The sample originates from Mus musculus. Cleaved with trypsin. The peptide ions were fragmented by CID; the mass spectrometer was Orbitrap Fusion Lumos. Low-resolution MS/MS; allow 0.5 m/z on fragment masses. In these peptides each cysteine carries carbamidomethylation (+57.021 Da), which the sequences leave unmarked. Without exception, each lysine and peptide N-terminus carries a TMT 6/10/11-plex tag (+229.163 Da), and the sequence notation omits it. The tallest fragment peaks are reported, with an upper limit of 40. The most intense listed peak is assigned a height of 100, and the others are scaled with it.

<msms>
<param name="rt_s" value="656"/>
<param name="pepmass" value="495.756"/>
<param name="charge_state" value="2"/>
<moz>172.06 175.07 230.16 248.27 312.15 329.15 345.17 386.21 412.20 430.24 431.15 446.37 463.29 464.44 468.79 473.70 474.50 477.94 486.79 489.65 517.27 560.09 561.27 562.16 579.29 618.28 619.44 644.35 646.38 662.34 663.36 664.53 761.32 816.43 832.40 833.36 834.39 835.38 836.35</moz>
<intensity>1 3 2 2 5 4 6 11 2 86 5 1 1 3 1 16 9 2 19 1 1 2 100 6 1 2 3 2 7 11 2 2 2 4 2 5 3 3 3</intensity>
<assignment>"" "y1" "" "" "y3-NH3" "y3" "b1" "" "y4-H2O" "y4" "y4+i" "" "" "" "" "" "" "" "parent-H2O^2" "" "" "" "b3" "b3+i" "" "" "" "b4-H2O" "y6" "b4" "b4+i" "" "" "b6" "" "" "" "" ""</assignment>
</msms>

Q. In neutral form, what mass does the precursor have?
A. 989.497 Da, found by subtracting 1.00728 from the m/z and multiplying the difference by 2.

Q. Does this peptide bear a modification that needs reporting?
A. No, nothing to report.

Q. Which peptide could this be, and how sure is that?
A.
#1 DTDTPGR	99%